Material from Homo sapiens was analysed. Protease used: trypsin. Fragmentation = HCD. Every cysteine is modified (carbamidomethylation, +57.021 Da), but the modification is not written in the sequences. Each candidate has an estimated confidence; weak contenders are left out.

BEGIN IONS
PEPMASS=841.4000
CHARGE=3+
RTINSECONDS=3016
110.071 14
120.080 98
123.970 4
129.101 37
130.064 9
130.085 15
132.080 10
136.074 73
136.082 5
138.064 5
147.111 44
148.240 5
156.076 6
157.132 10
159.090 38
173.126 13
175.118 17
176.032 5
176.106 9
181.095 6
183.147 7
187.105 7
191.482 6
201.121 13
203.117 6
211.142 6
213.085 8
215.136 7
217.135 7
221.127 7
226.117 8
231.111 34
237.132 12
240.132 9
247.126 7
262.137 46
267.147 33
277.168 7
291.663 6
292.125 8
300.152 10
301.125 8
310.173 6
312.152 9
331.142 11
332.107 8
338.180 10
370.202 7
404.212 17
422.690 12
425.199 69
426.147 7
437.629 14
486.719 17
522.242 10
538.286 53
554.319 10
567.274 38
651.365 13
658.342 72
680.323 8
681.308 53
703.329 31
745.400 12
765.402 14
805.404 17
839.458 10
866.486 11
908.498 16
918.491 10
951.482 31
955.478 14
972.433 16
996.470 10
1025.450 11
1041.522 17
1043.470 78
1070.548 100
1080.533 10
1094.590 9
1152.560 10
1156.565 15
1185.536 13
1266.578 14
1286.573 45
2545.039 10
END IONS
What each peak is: 147.11 -> y1 +K | 262.14 -> y2 +D | 425.20 -> y3 +Y | 538.29 -> y4 +L | 651.37 -> y5 +I | 765.40 -> y6 +N | 951.48 -> y7 +W | 1080.53 -> y8 +E | 1266.58 -> y10 +DA | 237.13 -> b2 +VH | 338.18 -> b3 +T | 681.31 -> b6 +VED | 422.69 -> b7^2 +Y | 972.43 -> b8 +Q | 486.72 -> b8^2 | 1043.47 -> b9 +A | 522.24 -> b9^2 | 1156.57 -> b10 +I | 129.10 -> y1-18 | 130.09 -> y1-17 | 567.27 -> y9-18^2 | 1025.45 -> b9-18 | 173.13 -> int(TV-28) | 201.12 -> int(TV) | 292.13 -> int(YQ) | 301.13 -> int(WN) | 110.07 -> Imm-H | 136.07 -> Imm-Y | 159.09 -> Imm-W
Suggested sequence: VHTVEDYQAIVDAEWNILYDK picked at isotope +1
Chance of being right: 90%
Mods: none | Chemical formula: C115H169N27O37 | Protein: T-complex protein 1 subunit eta (CCT7, Q99832) | Organism: Homo sapiens | Precursor neutral mass: 2521.178 Da (M+1 peak)